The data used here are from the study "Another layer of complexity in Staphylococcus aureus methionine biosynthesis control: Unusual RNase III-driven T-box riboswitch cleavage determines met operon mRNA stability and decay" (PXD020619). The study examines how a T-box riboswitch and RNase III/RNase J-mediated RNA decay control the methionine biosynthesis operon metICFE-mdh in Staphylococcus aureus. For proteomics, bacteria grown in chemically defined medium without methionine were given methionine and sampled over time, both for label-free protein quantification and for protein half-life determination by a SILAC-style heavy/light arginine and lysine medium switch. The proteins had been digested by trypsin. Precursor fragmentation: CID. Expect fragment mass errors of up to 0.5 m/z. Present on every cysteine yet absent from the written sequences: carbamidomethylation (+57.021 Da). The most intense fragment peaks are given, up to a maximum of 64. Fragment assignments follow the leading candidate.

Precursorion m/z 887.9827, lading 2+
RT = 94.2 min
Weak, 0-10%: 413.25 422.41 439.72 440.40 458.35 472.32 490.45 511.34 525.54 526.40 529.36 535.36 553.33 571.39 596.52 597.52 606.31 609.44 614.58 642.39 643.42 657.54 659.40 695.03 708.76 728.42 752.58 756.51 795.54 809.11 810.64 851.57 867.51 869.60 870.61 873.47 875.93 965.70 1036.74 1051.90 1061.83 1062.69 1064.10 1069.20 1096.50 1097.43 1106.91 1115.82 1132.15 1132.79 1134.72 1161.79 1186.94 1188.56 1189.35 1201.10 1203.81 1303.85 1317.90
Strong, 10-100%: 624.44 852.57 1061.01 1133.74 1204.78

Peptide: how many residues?
Residue count: 18.

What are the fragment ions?
472.32 → y4
609.44 → y5
795.54 → y7
852.57 → y8
965.70 → y9
1133.74 → y11
1204.78 → y12
1317.90 → y13
695.03 → y14²⁺
458.35 → b5
571.39 → b6
642.39 → b7
810.64 → b9
1303.85 → b14
1115.82 → y11-H2O
440.40 → b5-H2O
553.33 → b6-H2O
624.44 → b7-H2O
614.58 → a7
643.42 → b7 M+1
1134.72 → y11 M+1

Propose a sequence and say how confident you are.
TGIDALAPALGSVHGPYK(+8)
Probability: 99%

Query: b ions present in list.
b5, b6, b7, b9 and b14.

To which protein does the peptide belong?
Fructose-bisphosphate aldolase (fba, P67477), residues 168 to 185.